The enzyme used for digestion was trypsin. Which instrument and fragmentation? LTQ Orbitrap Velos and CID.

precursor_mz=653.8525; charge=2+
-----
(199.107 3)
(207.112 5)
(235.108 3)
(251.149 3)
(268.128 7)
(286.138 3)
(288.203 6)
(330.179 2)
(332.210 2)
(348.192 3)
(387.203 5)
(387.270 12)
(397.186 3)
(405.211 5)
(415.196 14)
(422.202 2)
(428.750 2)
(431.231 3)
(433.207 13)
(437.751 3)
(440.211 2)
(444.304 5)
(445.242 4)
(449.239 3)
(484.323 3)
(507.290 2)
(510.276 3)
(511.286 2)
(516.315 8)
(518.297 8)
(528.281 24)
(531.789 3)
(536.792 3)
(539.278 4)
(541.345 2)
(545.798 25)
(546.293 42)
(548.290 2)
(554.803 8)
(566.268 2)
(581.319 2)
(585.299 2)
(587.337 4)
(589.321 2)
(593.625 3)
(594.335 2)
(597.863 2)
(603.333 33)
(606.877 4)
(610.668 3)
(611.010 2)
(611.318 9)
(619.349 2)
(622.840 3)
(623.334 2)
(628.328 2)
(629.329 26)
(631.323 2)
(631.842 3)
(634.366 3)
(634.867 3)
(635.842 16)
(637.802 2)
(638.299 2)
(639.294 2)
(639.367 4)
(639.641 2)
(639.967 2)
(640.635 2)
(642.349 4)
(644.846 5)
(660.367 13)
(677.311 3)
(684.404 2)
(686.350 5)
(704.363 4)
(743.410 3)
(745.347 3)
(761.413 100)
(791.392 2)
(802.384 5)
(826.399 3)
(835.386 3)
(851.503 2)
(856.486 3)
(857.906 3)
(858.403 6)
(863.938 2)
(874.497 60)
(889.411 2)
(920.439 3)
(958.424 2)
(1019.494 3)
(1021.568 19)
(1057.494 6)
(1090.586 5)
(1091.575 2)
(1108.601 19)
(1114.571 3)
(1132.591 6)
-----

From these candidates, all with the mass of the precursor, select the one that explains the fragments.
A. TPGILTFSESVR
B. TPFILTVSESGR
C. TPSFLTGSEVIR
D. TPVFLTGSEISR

C, which is TPSFLTGSEVIR.

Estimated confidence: almost certain
Peak labels:
* 199.107 = b2
* 207.112 = int. SF-CO
* 235.108 = int. SF
* 268.128 = b3-H2O
* 286.138 = b3
* 288.203 = y2
* 330.179 = int. SFL-H2O
* 348.192 = int. SFL
* 387.270 = y3
* 405.211 = a4
* 415.196 = b4-H2O
* 428.750 = y8-H2O++
* 433.207 = b4
* 437.751 = y8++
* 445.242 = int. PSFL
* 449.239 = int. SFLT
* 511.286 = y9++
* 516.315 = y4
* 518.297 = a5
* 528.281 = b5-H2O
* 545.798 = y10-H2O++
* 546.293 = b5
* 554.803 = y10++
* 603.333 = y11++
* 629.329 = b6-H2O
* 642.349 = y6-H2O
* 644.846 = precursor-H2O++
* 660.367 = y6
* 686.350 = b7-H2O
* 704.363 = b7
* 743.410 = y7-H2O
* 761.413 = y7
* 791.392 = b8
* 856.486 = y8-H2O
* 874.497 = y8
* 920.439 = b9
* 1019.494 = b10
* 1021.568 = y9
* 1090.586 = y10-H2O
* 1091.575 = y10-NH3
* 1108.601 = y10
* 1114.571 = b11-H2O
* 1132.591 = b11